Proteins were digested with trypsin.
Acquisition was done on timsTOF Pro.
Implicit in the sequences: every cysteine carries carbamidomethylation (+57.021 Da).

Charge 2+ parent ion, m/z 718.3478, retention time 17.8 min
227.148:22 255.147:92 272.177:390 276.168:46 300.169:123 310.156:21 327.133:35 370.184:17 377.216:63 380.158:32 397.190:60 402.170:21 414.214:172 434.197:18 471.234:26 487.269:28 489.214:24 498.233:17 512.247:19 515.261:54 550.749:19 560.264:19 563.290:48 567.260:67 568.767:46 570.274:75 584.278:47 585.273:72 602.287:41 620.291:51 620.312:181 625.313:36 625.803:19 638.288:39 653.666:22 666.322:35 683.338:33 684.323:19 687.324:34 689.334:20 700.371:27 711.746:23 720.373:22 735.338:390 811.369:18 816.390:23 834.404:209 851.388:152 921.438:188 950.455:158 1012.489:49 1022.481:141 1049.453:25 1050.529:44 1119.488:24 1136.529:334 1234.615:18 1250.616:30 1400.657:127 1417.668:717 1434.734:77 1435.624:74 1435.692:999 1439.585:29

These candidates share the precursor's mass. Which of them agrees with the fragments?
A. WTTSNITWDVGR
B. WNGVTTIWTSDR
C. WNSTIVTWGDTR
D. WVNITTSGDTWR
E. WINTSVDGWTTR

E, that is, WINTSVDGWTTR.

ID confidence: 99%
Peak assignments:
  276.168 y2
  377.216 y3
  563.290 y4
  620.312 y5
  735.338 y6
  834.404 y7
  921.438 y8
  1022.481 y9
  1136.529 y10
  568.767 y10(2+)
  625.313 y11(2+)
  300.169 b2
  414.214 b3
  515.261 b4
  602.287 b5
  816.390 b7
  1119.488 y10-NH3
  560.264 y10-NH3(2+)
  397.190 b3-NH3
  498.233 b4-NH3
  584.278 b5-H2O
  585.273 b5-NH3
  683.338 b6-H2O
  684.323 b6-NH3
  272.177 a2
  1435.692 precursor